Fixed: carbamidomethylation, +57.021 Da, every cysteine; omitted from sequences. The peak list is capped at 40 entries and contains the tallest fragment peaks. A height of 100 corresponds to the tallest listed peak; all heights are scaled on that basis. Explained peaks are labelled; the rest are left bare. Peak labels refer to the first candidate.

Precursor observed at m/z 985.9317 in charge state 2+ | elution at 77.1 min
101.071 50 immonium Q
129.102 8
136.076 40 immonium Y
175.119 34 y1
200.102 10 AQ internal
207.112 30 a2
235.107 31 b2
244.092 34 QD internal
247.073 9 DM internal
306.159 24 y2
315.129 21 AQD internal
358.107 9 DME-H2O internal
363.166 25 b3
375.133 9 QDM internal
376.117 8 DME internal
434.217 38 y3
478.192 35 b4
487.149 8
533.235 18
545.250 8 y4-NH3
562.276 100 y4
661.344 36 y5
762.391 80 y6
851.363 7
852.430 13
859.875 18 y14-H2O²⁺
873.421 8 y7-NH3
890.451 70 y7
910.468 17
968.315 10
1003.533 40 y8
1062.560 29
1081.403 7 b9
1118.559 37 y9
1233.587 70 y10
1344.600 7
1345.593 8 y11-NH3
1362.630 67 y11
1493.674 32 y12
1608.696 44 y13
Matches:
1. YAQDMEDDLQTVQQMR	high
Modifications: none
Elemental formula: C80H127N23O31S2
Error: -1.1 ppm
Bonds covered: 14 of 15
Neutral mass: 1969.849 Da
Residues whose order the peaks leave open: Y1-A2

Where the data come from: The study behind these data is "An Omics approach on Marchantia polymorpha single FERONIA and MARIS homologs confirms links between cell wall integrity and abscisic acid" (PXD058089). The sample material stems from Marchantia polymorpha. Sample conditions: run type: fraction series; material: thallus with rhizoids; pooled conditions: Tak-1, Tak-2, Mpfer-1, Mpmri-1; extract: strong cation exchange fractionation; fraction: SCX fraction 5. The digest was prepared with trypsin. Fragmentation: HCD; instrument: Q Exactive Plus.